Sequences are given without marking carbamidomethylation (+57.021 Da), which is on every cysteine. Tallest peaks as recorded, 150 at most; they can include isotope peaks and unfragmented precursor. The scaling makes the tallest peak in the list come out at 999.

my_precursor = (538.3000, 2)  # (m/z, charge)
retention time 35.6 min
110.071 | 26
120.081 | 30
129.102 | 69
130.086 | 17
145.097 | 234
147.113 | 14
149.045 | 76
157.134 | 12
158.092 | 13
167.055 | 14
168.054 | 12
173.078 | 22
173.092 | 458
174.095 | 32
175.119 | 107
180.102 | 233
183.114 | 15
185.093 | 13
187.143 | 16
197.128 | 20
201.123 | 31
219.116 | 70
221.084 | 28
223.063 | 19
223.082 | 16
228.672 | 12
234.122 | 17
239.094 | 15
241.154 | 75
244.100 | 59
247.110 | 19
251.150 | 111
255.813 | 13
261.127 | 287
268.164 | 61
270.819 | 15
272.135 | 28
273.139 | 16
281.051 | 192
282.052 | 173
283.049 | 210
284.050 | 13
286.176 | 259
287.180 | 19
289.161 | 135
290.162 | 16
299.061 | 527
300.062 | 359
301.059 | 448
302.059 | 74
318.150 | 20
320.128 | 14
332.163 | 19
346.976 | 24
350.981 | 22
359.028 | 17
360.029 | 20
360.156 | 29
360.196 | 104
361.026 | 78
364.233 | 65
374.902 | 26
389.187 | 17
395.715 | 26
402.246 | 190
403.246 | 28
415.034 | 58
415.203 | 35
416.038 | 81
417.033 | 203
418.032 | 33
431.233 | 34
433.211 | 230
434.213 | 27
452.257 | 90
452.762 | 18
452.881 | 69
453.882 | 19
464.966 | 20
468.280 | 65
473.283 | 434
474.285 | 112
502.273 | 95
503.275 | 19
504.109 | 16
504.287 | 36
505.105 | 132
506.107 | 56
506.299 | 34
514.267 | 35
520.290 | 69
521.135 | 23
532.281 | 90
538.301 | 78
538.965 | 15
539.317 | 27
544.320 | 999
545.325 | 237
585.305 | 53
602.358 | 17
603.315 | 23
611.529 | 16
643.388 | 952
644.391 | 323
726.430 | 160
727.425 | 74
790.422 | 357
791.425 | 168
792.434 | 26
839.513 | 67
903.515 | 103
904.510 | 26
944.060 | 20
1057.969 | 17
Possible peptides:
1) TALM[Oxidation]VAAINR - secure, 99%
Monoisotopic mass: 1074.5856 Da | Precursor mass error: -0.1 ppm | Backbone bonds with an ion: 8 of 9 | Protein match: Mitochondrial disaggregase (CLPB, Q9H078) | Position in protein: 169-178 | Precursor neutral mass: 1074.585 Da | Residues the ladder does not order: T1-A2
Labelled peaks: 145.097 = a2+, 158.092 = y1-NH3+, 173.092 = b2+, 174.095 = b2+ 13C, 175.119 = y1+, 219.116 = internal M[Oxidation]V-CO, 247.110 = internal M[Oxidation]V, 261.127 = internal LM[Oxidation], 268.164 = b3-H2O+, 272.135 = y2-NH3+, 286.176 = b3+, 287.180 = b3+ 13C, 289.161 = y2+, 290.162 = y2+ 13C, 318.150 = internal M[Oxidation]VA, 332.163 = internal ALM[Oxidation], 360.196 = internal LM[Oxidation]V, 389.187 = internal M[Oxidation]VAA, 395.715 = y7++, 402.246 = y3+, 403.246 = y3+ 13C, 415.203 = b4-H2O+, 431.233 = internal ALM[Oxidation]V, 433.211 = b4+, 434.213 = b4+ 13C, 452.257 = y8++, 452.762 = y8++ 13C, 468.280 = b5-CH4SO+, 473.283 = y4+, 474.285 = y4+ 13C, 504.287 = a5+, 506.299 = p-CH4SO++, 514.267 = b5-H2O+, 532.281 = b5+, 538.301 = p++, 539.317 = b6-CH4SO+, 544.320 = y5+, 545.325 = y5+ 13C, 585.305 = b6-H2O+, 603.315 = b6+, 643.388 = y6+, 644.391 = y6+ 13C, 726.430 = y7-CH4SO+, 790.422 = y7+, 791.425 = y7+ 13C, 792.434 = y7+ 13C2, 839.513 = y8-CH4SO+, 903.515 = y8+

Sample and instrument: Source organism: Homo sapiens. Peptides were fragmented with HCD.